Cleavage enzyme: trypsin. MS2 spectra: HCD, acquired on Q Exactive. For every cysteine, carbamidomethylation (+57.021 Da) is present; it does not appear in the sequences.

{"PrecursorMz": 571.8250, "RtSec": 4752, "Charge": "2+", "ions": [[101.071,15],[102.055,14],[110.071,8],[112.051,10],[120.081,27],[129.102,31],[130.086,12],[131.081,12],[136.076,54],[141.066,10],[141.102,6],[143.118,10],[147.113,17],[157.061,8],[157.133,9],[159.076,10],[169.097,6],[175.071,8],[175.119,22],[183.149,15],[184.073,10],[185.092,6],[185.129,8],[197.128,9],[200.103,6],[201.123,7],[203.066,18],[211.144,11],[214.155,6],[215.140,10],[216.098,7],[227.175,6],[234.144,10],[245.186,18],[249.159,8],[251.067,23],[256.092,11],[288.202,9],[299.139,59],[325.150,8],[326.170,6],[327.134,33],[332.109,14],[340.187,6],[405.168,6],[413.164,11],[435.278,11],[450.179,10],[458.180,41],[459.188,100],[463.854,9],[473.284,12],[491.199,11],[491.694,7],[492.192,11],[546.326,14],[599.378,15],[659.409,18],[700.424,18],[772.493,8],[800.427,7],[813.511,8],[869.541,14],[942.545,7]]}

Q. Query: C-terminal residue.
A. Lysine, symbol K.

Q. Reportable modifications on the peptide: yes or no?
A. No, none.

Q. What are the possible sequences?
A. ASDPLLAQLSK [99%]

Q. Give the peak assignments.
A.
- 147.113: y1+
- 234.144: y2+
- 546.326: y5+
- 659.409: y6+
- 772.493: y7+
- 869.541: y8+
- 435.278: y8++
- 159.076: b2+
- 129.102: y1-H2O+
- 130.086: y1-NH3+
- 141.066: b2-H2O+
- 256.092: b3-H2O+
- 131.081: a2+
- 101.071: imm Q

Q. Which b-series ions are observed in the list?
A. b2.

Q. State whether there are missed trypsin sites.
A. Zero.

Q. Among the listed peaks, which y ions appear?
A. y1, y2, y5, y6, y7 and y8.

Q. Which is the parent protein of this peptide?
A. SCP2 domain-containing protein (D9Q98_006258, A0A9D4TXB2), residues 37 to 47.